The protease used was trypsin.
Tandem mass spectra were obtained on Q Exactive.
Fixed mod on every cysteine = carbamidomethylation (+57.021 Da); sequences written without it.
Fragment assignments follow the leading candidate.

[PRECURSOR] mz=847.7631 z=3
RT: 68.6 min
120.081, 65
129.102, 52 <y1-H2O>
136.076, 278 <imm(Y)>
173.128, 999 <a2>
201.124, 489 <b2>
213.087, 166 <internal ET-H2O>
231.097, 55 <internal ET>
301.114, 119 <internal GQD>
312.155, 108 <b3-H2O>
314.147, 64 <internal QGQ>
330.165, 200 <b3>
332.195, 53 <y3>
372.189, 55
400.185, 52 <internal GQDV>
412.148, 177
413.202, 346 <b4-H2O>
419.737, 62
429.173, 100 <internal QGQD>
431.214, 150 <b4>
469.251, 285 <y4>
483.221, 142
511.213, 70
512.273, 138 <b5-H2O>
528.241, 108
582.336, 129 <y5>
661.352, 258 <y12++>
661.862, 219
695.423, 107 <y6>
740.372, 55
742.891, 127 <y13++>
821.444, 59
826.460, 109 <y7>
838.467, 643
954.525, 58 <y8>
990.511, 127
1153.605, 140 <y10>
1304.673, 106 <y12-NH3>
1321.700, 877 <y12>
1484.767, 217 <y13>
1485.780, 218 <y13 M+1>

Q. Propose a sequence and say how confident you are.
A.
1. SIETVQGQDVYPAAQQMLIHQGK, probability 0.99

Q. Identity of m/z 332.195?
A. At m/z 332.195 the ion is y3, which denotes the last 3 residues (QGK), charge 1+.